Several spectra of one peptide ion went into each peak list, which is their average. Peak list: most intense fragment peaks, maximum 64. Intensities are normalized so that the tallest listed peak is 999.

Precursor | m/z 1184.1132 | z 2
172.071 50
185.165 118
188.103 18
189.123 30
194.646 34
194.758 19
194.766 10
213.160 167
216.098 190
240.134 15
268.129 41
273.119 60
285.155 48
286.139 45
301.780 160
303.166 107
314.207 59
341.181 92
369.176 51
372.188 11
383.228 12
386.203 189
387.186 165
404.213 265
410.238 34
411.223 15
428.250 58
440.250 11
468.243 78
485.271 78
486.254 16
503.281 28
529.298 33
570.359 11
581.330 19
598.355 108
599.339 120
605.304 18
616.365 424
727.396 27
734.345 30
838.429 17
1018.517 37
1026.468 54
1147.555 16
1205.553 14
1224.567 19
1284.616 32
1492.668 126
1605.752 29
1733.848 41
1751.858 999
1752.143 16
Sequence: VSSITKPGAEIHEYQPTPGDIK
Assignment confidence: 0.90
PTMs: none
Monoisotopic mass: 2366.2118 Da
Backbone bonds with an ion: 6 of 21
Stretches of unproven order: V1-K6, P7-I11, Y14-Q15, P16-T17, P18-K22
Fragment assignments:
GDI internal	286.139
PGAEI internal	468.243
y(5)	529.298
b(6)-H2O	598.355
b(6)-NH3	599.339
PGAEIH internal	605.304
b(6)	616.365
y(7)	727.396
y(8)-NH3	838.429
y(9)	1018.517
y(10)	1147.555
y(11)	1284.616
y(16)-H2O	1733.848
y(16)	1751.858

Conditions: The sample was taken from Escherichia coli. Peptides were fragmented with HCD.